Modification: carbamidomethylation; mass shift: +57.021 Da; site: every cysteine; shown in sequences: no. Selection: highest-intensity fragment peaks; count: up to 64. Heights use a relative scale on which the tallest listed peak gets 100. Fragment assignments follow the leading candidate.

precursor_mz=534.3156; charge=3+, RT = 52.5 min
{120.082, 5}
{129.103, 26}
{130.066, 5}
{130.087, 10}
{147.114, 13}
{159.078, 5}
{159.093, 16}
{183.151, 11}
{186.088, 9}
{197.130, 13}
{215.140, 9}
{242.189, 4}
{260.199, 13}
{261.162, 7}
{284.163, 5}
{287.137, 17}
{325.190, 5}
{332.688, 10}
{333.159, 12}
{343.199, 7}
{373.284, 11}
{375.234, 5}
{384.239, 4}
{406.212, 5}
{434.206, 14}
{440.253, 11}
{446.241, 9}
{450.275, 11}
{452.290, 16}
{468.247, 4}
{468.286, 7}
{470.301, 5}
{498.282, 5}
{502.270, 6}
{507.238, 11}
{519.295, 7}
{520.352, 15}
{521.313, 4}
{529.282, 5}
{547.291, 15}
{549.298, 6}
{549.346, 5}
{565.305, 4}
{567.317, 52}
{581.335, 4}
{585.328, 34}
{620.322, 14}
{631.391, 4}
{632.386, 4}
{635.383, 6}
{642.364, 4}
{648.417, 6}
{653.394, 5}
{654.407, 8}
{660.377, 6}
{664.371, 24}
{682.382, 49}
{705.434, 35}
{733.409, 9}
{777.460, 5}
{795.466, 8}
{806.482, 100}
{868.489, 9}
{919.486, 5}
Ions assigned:
m/z 806.482: y7
m/z 567.317: b5-H2O
m/z 682.382: b6
m/z 705.434: y6
m/z 585.328: b5
m/z 129.103: y1-H2O
m/z 664.371: b6-H2O
m/z 287.137: TGQ internal
m/z 452.290: b4-H2O
m/z 520.352: y4
m/z 434.206: TGQF internal
m/z 260.199: y2
m/z 147.114: y1
m/z 333.159: GQF internal
m/z 440.253: KVDP internal
m/z 373.284: y3
m/z 130.087: y1-NH3
m/z 332.688: b6-H2O++
m/z 215.140: a2
m/z 446.241: GQFL internal
m/z 186.088: GQ internal
m/z 795.466: b7
m/z 261.162: FL internal
m/z 343.199: KVD internal
m/z 648.417: y5
m/z 284.163: b5-H2O++
m/z 470.301: b4
m/z 120.082: immonium F
m/z 777.460: b7-H2O
m/z 159.078: TG internal
m/z 242.189: y2-H2O
m/z 631.391: y5-NH3
Best candidate: ELKVDPITGQFLLK
Conf.: 99%
Close rivals: none found
Chemical formula: C75H125N17O21; Precursor error: +0.9 ppm; Backbone bonds with an ion: 10 of 13; Protein: Protein 4.1 homolog isoform X1 (LOC113494423, A0A7E5VJS5); Location: 2354-2367

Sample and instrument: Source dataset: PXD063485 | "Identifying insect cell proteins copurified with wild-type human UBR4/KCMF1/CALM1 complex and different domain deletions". This sample is of Trichoplusia ni origin. Complexes overexpressed in High Five cells, purified by HisTrap and size-exclusion chromatography; in-solution urea denaturation, DTT/IAA, digestion with trypsin, LysC or AspN (semi-specific N-terminal search); Orbitrap Exploris 480. Sample conditions: strain: High Five cells; material: purified recombinant human UBR4/KCMF1/CALM1 complex with copurified insect proteins; extract: HisTrap affinity and size-exclusion purification. Protease: trypsin. Instrument and fragmentation method: Orbitrap Exploris 480, HCD.